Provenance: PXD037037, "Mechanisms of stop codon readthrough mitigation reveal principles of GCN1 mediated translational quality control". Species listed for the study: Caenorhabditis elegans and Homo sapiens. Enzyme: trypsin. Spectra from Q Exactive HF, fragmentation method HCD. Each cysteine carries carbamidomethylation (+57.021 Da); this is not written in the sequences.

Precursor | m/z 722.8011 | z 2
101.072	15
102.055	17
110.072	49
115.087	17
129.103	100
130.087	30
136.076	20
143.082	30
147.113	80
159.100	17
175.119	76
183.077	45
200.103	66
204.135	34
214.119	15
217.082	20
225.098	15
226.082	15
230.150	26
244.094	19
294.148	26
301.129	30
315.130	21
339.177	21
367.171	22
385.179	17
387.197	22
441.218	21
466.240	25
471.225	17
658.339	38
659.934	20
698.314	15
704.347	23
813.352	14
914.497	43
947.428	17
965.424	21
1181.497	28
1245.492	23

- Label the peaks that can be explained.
  101.072 = immonium Q | 102.055 = immonium E | 129.103 = y1-H2O | 130.087 = y1-NH3 | 147.113 = y1 | 183.077 = b2-NH3 | 200.103 = b2 | 230.150 = y2-CH4SO | 294.148 = y2 | 315.130 = b3 | 441.218 = y3 | 698.314 = y5 | 813.352 = y6 | 965.424 = y8-CH4SO | 1181.497 = y10-CH4SO | 1245.492 = y10

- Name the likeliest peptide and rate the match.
  1) AQDTSEDQEFM(ox)K 99%

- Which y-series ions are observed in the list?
  y1, y2, y3, y5, y6 and y10.

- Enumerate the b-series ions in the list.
  b2 and b3.

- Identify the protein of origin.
  Vesicle transport protein USE1 (Y110A7A.11, Q9N598, Caenorhabditis elegans), residues 146 to 157.